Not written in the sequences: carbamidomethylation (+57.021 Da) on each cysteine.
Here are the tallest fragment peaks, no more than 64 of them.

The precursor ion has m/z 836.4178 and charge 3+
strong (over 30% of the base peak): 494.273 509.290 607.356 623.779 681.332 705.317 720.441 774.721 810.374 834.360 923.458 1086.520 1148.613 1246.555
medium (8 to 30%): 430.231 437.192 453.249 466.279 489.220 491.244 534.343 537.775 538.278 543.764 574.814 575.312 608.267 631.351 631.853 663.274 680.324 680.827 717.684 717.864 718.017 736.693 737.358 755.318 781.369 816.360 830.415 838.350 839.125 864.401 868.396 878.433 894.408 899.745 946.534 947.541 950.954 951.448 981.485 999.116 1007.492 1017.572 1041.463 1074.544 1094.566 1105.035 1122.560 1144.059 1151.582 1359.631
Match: SILGHVLPEAMICYLENHGPEK, 99%
Modified residues: only the fixed ones
Elemental formula: C111H175N29O33S2
Theoretical neutral mass: 2506.2349 Da
Explained intensity: 48%
Observed mass: 2506.232 Da
Fragment assignments: 430.231 (y4), 681.332 (y6), 810.374 (y7), 923.458 (y8), 1086.520 (y9), 543.764 (y9^2), 1246.555 (y10), 623.779 (y10^2), 1359.631 (y11), 680.324 (y11^2), 894.408 (y15^2), 950.954 (y16^2), 607.356 (b6), 720.441 (b7), 946.534 (b9), 1017.572 (b10), 509.290 (b10^2), 1148.613 (b11), 574.814 (b11^2), 631.351 (b12^2), 830.415 (parent-H2O^3), 631.853 (b12^2 isotope), 680.827 (y11^2 isotope), 947.541 (b9 isotope), 951.448 (y16^2 isotope)

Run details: This one is from Adineta vaga. Sample details: material: whole animal soluble protein extract. Protease for the digest: trypsin. Acquisition was done on timsTOF Pro.